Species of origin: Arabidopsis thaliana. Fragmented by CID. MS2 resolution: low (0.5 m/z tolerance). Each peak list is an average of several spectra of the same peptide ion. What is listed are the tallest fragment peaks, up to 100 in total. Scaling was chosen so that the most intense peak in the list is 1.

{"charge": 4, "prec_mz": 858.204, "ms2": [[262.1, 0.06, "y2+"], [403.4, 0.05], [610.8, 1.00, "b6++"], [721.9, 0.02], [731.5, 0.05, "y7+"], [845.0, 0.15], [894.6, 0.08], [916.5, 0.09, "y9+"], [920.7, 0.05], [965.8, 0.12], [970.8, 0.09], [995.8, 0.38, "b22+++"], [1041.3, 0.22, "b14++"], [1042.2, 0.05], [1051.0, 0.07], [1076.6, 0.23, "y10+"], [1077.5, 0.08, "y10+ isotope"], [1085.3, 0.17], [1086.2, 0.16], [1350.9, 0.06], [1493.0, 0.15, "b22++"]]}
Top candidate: (+304.21)-VDK(+304.21)GLVPLVGSYDESWC(+57.02)QGLDGLASR [0.90]
Mods: an iTRAQ 8-plex tag on the N-terminus, an iTRAQ 8-plex tag on K3 and carbamidomethylation on C17
Formula: C137[13C]14H241N39[15N]2O47S
Monoisotopic mass: 3428.7860 Da
Explained intensity: 68%
Backbone bonds with an ion: 7 of 25
Protein match: Fructose-bisphosphate aldolase 1, chloroplastic (FBA1, Q9SJU4)
Stretches of unproven order: V1-V6, P7-E14, S15-W16, Q18-G19, L20-G22, L23-A24, S25-R26